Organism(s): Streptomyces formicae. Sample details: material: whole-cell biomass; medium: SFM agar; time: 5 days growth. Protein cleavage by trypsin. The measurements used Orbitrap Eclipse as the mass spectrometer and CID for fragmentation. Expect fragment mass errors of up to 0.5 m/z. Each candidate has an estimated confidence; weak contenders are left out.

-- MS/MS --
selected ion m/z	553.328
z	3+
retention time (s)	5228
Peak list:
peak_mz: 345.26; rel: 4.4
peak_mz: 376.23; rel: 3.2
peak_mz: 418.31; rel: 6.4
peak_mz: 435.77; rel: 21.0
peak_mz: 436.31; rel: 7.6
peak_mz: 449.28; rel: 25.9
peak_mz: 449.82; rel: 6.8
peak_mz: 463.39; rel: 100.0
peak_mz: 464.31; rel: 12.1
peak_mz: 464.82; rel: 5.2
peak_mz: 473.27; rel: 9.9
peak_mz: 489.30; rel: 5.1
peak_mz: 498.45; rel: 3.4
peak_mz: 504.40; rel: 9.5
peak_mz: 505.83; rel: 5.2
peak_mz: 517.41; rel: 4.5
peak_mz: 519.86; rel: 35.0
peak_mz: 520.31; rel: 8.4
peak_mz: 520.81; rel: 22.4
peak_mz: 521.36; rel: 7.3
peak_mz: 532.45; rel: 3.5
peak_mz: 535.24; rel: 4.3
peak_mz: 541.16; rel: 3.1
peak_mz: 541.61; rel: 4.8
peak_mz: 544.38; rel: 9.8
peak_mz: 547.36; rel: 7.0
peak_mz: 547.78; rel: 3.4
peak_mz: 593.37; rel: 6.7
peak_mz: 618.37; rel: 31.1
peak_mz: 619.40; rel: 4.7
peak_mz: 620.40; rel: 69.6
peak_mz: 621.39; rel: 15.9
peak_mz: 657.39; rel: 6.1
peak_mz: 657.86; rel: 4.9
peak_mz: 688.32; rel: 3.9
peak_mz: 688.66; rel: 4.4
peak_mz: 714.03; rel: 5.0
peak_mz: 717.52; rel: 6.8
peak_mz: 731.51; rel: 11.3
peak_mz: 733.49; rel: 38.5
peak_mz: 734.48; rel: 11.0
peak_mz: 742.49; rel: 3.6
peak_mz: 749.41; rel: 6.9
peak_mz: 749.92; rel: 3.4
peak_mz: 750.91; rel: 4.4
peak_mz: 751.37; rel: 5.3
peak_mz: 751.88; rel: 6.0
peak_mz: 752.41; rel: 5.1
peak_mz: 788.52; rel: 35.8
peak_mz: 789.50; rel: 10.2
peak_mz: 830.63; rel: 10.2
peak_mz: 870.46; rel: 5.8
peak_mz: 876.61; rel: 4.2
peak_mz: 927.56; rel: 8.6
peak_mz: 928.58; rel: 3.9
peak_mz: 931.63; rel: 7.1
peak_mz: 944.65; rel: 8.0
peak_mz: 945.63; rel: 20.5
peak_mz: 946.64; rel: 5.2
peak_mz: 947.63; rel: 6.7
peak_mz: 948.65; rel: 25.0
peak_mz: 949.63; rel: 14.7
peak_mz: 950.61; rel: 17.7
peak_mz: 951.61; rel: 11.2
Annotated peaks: 345.26 -> y3 | 376.23 -> b1 | 435.77 -> y7^2 | 463.39 -> b6^2 | 473.27 -> y4 | 489.30 -> b2 | 519.86 -> b7^2 | 593.37 -> b8^2 | 618.37 -> b3 | 619.40 -> b3+i | 620.40 -> y5 | 621.39 -> y5+i | 657.39 -> b9^2 | 714.03 -> b10^2 | 731.51 -> b4 | 733.49 -> y6 | 734.48 -> y6+i | 742.49 -> b11^2 | 788.52 -> b5 | 789.50 -> b5+i | 870.46 -> y7 | 927.56 -> y8 | 928.58 -> y8+i
Sequences that fit:
- [TMTpro]-AIEIGHIFQLGR (0.99)
Bonds covered: 11 of 11
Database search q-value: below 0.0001
Protein: Proline--tRNA ligase (proS, A0ABY3WHG0)
Taxon: Streptomyces formicae
Stretches of unproven order: none